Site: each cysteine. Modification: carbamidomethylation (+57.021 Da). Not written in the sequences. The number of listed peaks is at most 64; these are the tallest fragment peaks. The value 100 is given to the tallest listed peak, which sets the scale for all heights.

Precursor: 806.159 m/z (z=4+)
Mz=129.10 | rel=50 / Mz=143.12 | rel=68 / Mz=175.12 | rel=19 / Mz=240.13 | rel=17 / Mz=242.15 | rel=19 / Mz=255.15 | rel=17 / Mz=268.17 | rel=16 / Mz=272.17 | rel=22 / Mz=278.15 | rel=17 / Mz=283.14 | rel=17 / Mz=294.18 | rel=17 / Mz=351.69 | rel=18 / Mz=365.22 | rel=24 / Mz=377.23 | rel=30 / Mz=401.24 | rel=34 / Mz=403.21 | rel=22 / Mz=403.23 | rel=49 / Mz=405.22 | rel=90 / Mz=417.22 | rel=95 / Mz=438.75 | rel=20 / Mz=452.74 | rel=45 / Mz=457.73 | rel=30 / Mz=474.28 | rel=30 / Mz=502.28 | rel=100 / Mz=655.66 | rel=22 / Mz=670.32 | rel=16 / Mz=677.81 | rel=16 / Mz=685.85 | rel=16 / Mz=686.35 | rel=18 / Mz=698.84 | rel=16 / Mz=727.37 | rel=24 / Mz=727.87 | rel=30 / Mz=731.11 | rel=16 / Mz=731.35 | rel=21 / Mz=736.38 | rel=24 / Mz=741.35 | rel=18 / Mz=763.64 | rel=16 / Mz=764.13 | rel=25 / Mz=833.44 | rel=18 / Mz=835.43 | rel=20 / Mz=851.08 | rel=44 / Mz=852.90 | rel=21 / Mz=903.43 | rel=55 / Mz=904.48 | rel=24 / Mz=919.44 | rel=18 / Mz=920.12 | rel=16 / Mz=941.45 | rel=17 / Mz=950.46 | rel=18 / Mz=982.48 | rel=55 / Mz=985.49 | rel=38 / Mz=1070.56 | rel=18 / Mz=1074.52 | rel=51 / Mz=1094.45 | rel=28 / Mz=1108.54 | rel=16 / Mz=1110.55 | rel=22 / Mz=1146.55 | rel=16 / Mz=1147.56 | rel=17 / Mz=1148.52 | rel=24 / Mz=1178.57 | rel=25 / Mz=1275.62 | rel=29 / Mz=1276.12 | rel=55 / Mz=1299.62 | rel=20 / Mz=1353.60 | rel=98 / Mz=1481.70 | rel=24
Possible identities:
1) GLPPVAHPPHAPSPGQTVKPEADRDHASDQL (prob. 90%)
From protein: C-terminal-binding protein 1 (CTBP1, Q13363) | Residues whose order the peaks leave open: G1-L2, A6-H7, P12-S13, P14-V18, P20-D23, R24-D25, H26-L31
Peak labels:
143.12 a2
242.15 y2-H2O
268.17 b3
283.14 int PGQ
294.18 int PPV
365.22 b4
403.21 int AHPP
405.22 int PVAH
502.28 b10²⁺
670.32 y6
741.35 y13²⁺
763.64 y29⁴⁺
920.12 y26³⁺
941.45 y8
982.48 y18²⁺
985.49 y28³⁺
1074.52 y20²⁺
1178.57 y22²⁺
1275.62 y24²⁺
1276.12 y24²⁺ iso1
1353.60 y12
1481.70 y13

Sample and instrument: Taxon: Homo sapiens. Conditions of this sample: clinical group: histologically normal; time: fetal; material: ovary; extract: basic reversed-phase peptide fractionation; method: basic reversed-phase fractionation, LTQ Orbitrap Elite; fraction: 04. Fragmentation: HCD.